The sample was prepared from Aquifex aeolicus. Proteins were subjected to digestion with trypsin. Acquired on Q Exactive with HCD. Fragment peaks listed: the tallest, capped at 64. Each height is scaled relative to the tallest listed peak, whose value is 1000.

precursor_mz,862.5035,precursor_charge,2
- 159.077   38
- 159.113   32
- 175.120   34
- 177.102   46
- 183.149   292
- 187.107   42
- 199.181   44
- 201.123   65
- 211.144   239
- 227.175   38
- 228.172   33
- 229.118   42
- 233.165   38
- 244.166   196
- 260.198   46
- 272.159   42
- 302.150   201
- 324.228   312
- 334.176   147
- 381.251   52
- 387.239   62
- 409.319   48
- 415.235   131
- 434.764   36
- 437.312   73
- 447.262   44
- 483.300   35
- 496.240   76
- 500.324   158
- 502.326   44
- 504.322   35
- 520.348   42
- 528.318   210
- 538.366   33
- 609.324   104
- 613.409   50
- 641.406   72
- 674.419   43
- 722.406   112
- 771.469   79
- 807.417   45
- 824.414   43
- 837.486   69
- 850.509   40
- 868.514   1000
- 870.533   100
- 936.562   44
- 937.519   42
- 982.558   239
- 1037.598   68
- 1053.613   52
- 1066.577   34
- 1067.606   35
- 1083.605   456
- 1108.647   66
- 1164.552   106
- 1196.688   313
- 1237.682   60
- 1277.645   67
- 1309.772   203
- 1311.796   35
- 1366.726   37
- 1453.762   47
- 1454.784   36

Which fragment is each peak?
868.514 -> y8, 1083.605 -> y10, 1196.688 -> y11, 324.228 -> internal PIL, 183.149 -> internal PI-CO, 211.144 -> internal PI, 982.558 -> y9, 528.318 -> b5, 1309.772 -> y12, 302.150 -> b3, 500.324 -> a5, 415.235 -> b4, 609.324 -> internal PPTAEI, 771.469 -> y7, 496.240 -> internal PPTAE, 437.312 -> internal PILI, 641.406 -> b6, 387.239 -> a4, 613.409 -> a6, 260.198 -> y2, 177.102 -> a2, 502.326 -> y4, 199.181 -> internal IL-CO, 850.509 -> y8-H2O, 227.175 -> internal IL, 434.764 -> y8(2+), 1066.577 -> y10-NH3

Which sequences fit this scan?
GFPILITNPPTAEIIK
Confidence in the match: 99%
Alternative assignments: none
Further peaks fit a co-eluting peptide: TGLSEEATVYAVFIPK (2+, m/z 862.96): 159.077 -> b2, 244.166 -> y2, 272.159 -> b3, 504.322 -> y4, 837.486 -> y7, 936.562 -> y8, 1037.598 -> y9, 1108.647 -> y10, 1237.682 -> y11, 1366.726 -> y12, 1453.762 -> y13